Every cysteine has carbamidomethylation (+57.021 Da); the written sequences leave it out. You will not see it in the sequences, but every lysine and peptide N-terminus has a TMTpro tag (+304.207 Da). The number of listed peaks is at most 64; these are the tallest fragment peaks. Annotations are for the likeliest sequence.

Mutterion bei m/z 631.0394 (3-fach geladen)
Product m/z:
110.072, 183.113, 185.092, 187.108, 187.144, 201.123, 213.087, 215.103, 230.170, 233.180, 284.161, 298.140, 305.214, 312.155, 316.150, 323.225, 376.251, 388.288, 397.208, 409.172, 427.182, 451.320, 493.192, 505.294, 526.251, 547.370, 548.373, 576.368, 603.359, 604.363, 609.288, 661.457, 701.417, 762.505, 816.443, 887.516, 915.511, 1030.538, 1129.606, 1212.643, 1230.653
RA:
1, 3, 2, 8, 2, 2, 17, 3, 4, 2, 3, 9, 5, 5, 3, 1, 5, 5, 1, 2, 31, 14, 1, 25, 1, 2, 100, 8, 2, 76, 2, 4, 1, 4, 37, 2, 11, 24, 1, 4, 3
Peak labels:
183.113  int VT-H2O
185.092  int PD-CO
187.108  int DV-CO
201.123  int VT
213.087  int PD
215.103  int DV
298.140  int DVT-H2O
305.214  whole tag
312.155  int VPD
316.150  int DVT
376.251  b1+
427.182  int PDVD
451.320  y1+
505.294  b2+
526.251  int PDVDV
548.373  y2+
576.368  a3+
604.363  b3+
661.457  y3+
701.417  b4+
762.505  y4+
816.443  b5+
887.516  a6+
915.511  b6+
1030.538  b7+
1129.606  b8+
1212.643  b9-H2O+
1230.653  b9+
Possible identities:
- AEVPDVDVTLPK - 99%
Chemical formula: C73[13C]14H145N15[15N]4O26; Calculated mass: 1890.0959 Da; Matched intensity: 94%; Bond coverage: 11 of 11; Source protein: LOW QUALITY PROTEIN: neuroblast differentiation-associated protein AHNAK-like (LOC103063636, A0A9F5N5L0); Location: 2209-2220; Protein's organism: Python bivittatus

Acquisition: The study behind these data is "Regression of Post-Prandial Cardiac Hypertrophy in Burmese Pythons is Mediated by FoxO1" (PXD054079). The analysed material came from Python bivittatus. Recorded for this sample: material: heart ventricle tissue; mixed: pooled feeding timepoints (TMT multiplex). The digestion used trypsin. Instrument for these spectra: Q Exactive HF-X. Fragment peaks have been charge-reduced to 1+ wherever their charge could be determined.